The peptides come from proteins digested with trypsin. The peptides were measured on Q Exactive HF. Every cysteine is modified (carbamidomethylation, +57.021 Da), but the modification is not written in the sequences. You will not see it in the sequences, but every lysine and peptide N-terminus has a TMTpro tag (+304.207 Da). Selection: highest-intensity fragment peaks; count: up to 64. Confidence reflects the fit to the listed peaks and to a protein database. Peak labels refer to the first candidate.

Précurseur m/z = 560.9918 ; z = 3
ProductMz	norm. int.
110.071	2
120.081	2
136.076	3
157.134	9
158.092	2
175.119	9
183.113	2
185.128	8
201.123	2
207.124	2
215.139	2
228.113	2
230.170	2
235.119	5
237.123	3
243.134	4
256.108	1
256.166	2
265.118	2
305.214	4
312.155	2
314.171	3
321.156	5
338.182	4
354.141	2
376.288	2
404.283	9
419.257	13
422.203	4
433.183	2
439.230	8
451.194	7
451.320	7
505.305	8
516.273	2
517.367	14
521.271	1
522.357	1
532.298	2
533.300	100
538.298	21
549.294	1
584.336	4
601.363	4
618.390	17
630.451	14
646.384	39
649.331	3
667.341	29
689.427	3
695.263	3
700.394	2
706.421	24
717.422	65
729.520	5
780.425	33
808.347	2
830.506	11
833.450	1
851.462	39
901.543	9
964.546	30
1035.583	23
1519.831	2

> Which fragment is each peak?
175.12 = y1+, 338.18 = y2+, 439.23 = y3+, 538.30 = y4+, 667.34 = y5+, 780.43 = y6+, 851.46 = y7+, 964.55 = y8+, 1035.58 = y9+, 419.26 = b1+, 533.30 = b2+, 646.38 = b3+, 717.42 = b4+, 830.51 = b5+, 901.54 = b6+, 158.09 = y1-NH3+, 321.16 = y2-NH3+, 422.20 = y3-NH3+, 521.27 = y4-NH3+, 649.33 = y5-H2O+, 833.45 = y7-H2O+, 516.27 = b2-NH3+, 700.39 = b4-NH3+, 505.31 = a2+, 618.39 = a3+, 689.43 = a4+, 157.13 = int(IA-CO), 183.11 = int(VT-H2O), 185.13 = int(IA), 201.12 = int(VT), 215.14 = int(LE-CO), 237.12 = int(TY-CO), 243.13 = int(LE), 256.17 = int(ALA), 265.12 = int(TY), 314.17 = int(ALE), 136.08 = Y immonium, 305.21 = whole tag

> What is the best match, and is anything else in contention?
NNIALALEVTYR
Assignment confidence: 99%

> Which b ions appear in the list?
b1, b2, b3, b4, b5 and b6.

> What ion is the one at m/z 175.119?
It is y1+ at m/z 175.119: the last residue (R), charge 1+.

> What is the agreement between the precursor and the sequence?
Calc. m/z 560.9916, error +0.3 ppm.

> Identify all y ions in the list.
y1, y2, y3, y4, y5, y6, y7, y8 and y9.